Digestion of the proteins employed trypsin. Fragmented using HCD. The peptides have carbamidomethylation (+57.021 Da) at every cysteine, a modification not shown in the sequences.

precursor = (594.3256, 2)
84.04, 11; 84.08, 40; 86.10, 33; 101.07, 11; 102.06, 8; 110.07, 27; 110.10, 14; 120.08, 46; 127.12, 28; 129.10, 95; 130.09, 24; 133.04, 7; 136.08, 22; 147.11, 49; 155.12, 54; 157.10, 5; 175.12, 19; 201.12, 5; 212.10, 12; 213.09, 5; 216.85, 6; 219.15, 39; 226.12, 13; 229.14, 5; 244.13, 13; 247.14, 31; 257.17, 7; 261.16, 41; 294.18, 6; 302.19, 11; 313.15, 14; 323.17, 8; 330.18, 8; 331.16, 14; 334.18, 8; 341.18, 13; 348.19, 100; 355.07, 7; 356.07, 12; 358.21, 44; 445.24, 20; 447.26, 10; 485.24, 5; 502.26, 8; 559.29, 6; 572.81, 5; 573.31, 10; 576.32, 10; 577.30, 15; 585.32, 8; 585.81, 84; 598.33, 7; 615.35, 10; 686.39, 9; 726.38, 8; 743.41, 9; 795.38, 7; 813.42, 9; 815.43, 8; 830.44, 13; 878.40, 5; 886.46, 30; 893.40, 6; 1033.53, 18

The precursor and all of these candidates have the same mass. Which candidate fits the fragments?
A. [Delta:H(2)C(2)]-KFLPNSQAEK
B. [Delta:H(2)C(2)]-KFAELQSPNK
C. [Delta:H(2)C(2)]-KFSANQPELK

B fits best. b and y ions matched: 5 for A, 15 for B and 5 for C.

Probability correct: 0.90
What each peak is: {"147.11": "y1", "261.16": "y2", "358.21": "y3", "445.24": "y4", "573.31": "y5", "686.39": "y6", "815.43": "y7", "886.46": "y8", "1033.53": "y9", "155.12": "b1", "302.19": "b2", "502.26": "b4", "615.35": "b5", "743.41": "b6", "830.44": "b7", "129.10": "y1-H2O", "130.09": "y1-NH3", "244.13": "y2-NH3", "341.18": "y3-NH3", "485.24": "b4-NH3", "598.33": "b5-NH3", "726.38": "b6-NH3", "813.42": "b7-NH3", "127.12": "a1", "585.32": "precursor-H2O^2+", "585.81": "precursor-NH3^2+", "212.10": "internal-PN", "313.15": "internal-QSP", "84.04": "Imm-E-H2O", "84.08": "Imm-K-NH3", "86.10": "Imm-L/I", "101.07": "Imm-Q", "102.06": "Imm-E", "120.08": "Imm-F"}